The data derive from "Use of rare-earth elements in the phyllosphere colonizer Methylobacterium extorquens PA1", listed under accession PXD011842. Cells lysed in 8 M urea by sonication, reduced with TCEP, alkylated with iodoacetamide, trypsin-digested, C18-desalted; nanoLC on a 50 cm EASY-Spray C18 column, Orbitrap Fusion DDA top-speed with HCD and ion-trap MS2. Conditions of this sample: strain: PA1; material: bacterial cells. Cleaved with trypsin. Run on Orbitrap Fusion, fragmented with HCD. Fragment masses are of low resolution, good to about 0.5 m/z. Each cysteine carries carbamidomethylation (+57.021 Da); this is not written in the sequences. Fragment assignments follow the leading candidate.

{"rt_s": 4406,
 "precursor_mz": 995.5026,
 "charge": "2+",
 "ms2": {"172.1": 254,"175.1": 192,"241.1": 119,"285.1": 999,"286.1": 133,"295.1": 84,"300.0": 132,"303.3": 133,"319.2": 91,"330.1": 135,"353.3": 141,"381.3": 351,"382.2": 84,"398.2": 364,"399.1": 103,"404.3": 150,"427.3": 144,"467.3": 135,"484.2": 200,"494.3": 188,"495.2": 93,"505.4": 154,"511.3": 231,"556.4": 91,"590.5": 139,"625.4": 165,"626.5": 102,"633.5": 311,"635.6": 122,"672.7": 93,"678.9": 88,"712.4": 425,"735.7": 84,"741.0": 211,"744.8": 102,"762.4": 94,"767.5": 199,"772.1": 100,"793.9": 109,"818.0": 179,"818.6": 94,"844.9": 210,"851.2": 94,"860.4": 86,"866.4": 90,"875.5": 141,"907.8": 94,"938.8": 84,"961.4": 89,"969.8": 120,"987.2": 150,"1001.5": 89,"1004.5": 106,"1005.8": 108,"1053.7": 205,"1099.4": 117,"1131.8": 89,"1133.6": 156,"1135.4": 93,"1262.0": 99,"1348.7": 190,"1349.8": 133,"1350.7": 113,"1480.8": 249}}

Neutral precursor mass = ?
1988.991 Da, calculated as (m/z − 1.00728) × 2.

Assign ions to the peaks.
172.1 -> b2, 175.1 -> y1, 285.1 -> b3, 303.3 -> y2, 381.3 -> b4-NH3, 382.2 -> b4-NH3 isotope, 398.2 -> b4, 399.1 -> b4 isotope, 404.3 -> y3, 494.3 -> b5-NH3, 505.4 -> y4, 511.3 -> b5, 625.4 -> b6-NH3, 633.5 -> y5, 712.4 -> b7-NH3, 762.4 -> y6, 875.5 -> y7, 938.8 -> y16++, 1004.5 -> y8, 1133.6 -> y9, 1348.7 -> y11, 1349.8 -> y11 isotope

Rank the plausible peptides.
NGLLLMSQEELEQTTQR
Conf.: firm, 99%